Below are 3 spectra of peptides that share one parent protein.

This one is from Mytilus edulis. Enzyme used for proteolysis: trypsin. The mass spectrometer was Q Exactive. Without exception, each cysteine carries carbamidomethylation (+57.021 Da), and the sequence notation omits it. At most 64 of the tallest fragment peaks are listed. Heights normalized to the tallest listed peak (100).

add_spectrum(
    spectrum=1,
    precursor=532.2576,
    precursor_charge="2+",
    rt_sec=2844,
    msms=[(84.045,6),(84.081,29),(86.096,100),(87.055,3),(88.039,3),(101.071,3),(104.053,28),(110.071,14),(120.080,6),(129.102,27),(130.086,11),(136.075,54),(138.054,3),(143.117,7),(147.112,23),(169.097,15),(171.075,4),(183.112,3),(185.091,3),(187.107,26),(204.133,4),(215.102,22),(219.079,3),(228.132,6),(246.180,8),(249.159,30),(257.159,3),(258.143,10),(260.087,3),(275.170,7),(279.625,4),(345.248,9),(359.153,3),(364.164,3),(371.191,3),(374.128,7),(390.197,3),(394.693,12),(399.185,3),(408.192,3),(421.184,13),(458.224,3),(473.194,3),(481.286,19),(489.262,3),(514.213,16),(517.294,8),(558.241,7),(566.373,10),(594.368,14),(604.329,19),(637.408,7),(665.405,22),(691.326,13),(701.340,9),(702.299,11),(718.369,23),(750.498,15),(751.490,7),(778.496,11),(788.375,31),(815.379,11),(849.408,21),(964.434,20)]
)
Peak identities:
ion	m/z
Imm-K-17	84.08
Imm-N	87.06
Imm-D	88.04
Imm-M	104.05
y1-18	129.10
y1-17	130.09
y1	147.11
a2	187.11
b2	215.10
y2	246.18
SGD internal	260.09
y3	345.25
SGDV internal	359.15
GDVV internal	371.19
NSGD internal	374.13
y5	517.29
y6	604.33
y7-17	701.34
y7	718.37
y8	849.41
y9	964.43
Ranked matches:
- VDMNSGDVVK, firm

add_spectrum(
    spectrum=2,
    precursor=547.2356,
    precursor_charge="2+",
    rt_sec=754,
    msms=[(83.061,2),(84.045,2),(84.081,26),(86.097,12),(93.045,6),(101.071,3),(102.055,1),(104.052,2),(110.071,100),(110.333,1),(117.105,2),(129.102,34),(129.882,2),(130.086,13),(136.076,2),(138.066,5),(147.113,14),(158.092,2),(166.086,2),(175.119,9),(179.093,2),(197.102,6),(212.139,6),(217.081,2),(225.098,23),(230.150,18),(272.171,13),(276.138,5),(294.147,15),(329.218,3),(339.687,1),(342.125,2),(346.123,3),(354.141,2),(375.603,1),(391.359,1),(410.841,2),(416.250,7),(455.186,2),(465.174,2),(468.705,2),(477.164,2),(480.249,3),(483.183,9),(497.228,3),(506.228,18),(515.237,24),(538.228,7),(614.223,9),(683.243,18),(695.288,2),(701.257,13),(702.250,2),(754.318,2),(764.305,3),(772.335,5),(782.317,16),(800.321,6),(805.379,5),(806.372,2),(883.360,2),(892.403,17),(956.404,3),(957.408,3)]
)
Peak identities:
ion	m/z
Imm-E-18	84.05
Imm-K-17	84.08
Imm-E	102.06
Imm-M	104.05
Imm-H	110.07
y1-18	129.10
y1-17	130.09
y1	147.11
a2	197.10
SE internal	217.08
b2	225.10
y2-64	230.15
y2-18	276.14
y2	294.15
y3-64	329.22
b6-18(2+)	342.13
SEE internal	346.12
b3	354.14
y4-64	416.25
a4	455.19
b4-18	465.17
SEEM internal	477.16
y4	480.25
b4	483.18
p-64(2+)	515.24
p-18(2+)	538.23
b5	614.22
b6-18	683.24
b6	701.26
b7-18	782.32
b7	800.32
y7-64	805.38
b8-64	883.36
y8-64	892.40
y8	956.40
y8 13C	957.41
Ranked matches:
- HSEEMSVM(ox)K, firm

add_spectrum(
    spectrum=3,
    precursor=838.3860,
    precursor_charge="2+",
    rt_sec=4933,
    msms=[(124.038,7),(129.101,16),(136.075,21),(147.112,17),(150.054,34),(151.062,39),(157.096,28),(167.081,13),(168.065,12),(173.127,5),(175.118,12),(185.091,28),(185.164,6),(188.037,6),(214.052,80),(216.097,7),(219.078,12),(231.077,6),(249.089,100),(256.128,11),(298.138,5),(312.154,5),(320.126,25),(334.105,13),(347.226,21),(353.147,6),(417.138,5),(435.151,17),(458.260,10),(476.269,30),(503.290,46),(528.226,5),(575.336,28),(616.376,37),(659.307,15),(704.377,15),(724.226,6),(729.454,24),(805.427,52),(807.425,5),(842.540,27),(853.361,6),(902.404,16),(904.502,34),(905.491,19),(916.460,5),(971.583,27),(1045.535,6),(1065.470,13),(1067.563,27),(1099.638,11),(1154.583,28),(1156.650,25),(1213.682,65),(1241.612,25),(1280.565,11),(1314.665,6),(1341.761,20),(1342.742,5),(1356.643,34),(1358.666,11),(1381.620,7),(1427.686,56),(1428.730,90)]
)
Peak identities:
ion	m/z
y1-18	129.10
Imm-Y	136.08
y1	147.11
b2-64	185.09
b2-18	231.08
b2	249.09
b3-64	256.13
b3	320.13
M(ox)AD internal	334.11
y3	347.23
b4-18	417.14
b4	435.15
y4-18	458.26
y4	476.27
y5	575.34
y6	704.38
y7	805.43
y8	904.50
y9	1067.56
y10	1154.58
y11	1241.61
y12	1356.64
y13	1427.69
Ranked matches:
- TM(ox)ADSSYVTEVESIK, firm

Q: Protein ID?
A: FERMT2 (MEDL_4522, A0A8S3PYD6).

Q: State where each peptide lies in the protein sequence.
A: HSEEMSVMK (123-131), TMADSSYVTEVESIK (499-513), VDMNSGDVVK (589-598).

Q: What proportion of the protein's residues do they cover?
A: A total of 34 of 672 residues (5%).